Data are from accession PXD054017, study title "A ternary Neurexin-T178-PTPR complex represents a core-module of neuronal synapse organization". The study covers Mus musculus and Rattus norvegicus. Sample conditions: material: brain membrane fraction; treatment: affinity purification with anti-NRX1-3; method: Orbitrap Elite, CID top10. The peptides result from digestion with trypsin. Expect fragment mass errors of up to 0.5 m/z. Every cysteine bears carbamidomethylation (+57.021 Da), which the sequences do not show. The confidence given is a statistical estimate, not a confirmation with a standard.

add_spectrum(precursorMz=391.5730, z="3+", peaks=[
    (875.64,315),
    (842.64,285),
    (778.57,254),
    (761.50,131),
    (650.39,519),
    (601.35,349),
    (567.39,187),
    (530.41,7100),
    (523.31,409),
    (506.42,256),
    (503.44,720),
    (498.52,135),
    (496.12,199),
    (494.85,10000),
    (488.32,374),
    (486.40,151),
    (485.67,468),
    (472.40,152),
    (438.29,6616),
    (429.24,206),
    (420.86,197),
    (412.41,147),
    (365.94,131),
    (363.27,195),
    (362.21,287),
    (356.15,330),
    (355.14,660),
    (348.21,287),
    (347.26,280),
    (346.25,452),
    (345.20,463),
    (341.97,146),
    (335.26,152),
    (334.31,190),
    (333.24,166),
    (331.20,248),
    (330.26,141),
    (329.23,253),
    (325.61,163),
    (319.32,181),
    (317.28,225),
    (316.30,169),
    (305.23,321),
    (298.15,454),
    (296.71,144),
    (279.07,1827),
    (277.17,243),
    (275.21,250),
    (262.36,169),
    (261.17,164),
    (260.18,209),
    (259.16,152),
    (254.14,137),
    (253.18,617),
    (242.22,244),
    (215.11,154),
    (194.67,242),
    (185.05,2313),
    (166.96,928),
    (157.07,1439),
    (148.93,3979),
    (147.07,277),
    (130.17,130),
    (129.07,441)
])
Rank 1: IALPQFDIKK (99%)
PTMs: none | Chemical formula: C56H93N13O14 | Monoisotopic mass: 1171.6965 Da | Mass error: +0.6 ppm | Share of listed intensity explained: 65% | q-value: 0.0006 | Order not fixed by the main ion series: none
Peak identities: 147.07: y1; 157.07: a2; 166.96: b2-H2O; 185.05: b2; 194.67: y3²⁺; 275.21: y2; 298.15: b3; 438.29: y7²⁺; 494.85: y8²⁺; 503.44: y4; 523.31: b5; 530.41: y9²⁺; 650.39: y5; 778.57: y6; 875.64: y7